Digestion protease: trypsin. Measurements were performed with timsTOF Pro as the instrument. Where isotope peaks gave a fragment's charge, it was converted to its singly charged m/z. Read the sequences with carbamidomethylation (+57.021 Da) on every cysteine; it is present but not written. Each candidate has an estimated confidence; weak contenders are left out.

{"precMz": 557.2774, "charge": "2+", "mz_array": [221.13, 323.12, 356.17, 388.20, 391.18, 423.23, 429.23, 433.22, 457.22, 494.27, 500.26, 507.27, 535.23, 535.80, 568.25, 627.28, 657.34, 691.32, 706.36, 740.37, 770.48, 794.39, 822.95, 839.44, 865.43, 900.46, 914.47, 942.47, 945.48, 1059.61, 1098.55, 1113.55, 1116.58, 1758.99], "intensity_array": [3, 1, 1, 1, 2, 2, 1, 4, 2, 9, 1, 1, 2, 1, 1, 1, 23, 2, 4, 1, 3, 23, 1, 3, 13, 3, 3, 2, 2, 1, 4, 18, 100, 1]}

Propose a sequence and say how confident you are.
1. TFAHYATFR (prob. 99%)

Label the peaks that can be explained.
y3 423.23, y4 494.27, y5 657.34, y6 794.39, y7 865.43, y7++ 433.22, b4 457.22, b6 691.32, a2 221.13, a4 429.23, precursor 1113.55, internal FAH 356.17

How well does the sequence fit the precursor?
Expected m/z 557.2774; deviation -0.1 ppm.

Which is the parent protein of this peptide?
Ficolin-3 (FCN3, O75636), residues 191 to 199.

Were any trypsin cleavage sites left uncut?
None were missed.